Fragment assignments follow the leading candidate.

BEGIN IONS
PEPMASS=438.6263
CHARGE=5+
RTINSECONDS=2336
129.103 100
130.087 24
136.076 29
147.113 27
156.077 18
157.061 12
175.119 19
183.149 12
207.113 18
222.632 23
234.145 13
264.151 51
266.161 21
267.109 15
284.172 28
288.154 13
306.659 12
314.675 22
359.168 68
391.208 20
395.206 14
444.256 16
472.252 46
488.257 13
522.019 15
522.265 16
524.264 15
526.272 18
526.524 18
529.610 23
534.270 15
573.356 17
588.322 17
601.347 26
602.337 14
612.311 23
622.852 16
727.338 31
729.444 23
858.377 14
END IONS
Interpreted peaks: y1 (147.113), y2 (284.172), y3(2+) (207.113), y5 (612.311), y5(2+) (306.659), y6 (727.338), y7 (858.377), y13(3+) (529.610), b3 (359.168), b4 (472.252), b12(3+) (488.257), y1-H2O (129.103), y1-NH3 (130.087), y2-H2O (266.161), y3-H2O (395.206), a4 (444.256), SFR internal (391.208)
Proposed peptide: SDRLMSFRPIKMDAQEHK, 99%
Theoretical neutral mass: 2188.0881 Da
Precursor mass error: +3.2 ppm
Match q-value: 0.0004
Precursor neutral mass: 2188.095 Da
Order not shown by the fragments: S1-R3, S6-K11, A14-Q15

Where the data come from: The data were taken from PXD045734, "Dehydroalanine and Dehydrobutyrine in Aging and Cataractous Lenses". Sample source (organism): Homo sapiens. Sample conditions: material: lens fiber cells; extract: urea-soluble fraction; lens region: inner nucleus. The proteins were cleaved with trypsin. Spectra were recorded on Q Exactive using HCD fragmentation.